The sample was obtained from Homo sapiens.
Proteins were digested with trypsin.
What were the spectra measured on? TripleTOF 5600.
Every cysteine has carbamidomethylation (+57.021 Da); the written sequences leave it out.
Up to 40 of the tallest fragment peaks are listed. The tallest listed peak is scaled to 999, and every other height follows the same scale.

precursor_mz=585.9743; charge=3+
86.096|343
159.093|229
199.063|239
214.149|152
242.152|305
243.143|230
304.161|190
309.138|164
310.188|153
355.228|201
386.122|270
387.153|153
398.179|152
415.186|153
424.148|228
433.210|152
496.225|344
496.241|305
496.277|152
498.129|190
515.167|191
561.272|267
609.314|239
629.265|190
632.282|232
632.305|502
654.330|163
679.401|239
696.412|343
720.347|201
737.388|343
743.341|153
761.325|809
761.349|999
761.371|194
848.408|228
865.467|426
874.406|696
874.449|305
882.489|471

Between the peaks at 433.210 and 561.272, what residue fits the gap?
Subtraction gives 128.062, which matches the residue mass of glutamine (Q) (128.059).

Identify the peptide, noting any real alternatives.
IQILNNWLEAQEER, probability 0.99

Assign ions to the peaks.
86.096: immonium L/I
159.093: immonium W
242.152: b2
304.161: y2
387.153: int QEE
433.210: y3
561.272: y4
632.305: y5
696.412: b6
743.341: y6-H2O
761.349: y6
865.467: b7-NH3
874.449: y7
882.489: b7

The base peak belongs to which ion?
m/z 761.349 = y6; the last 6 residues (EAQEER), charge 1+.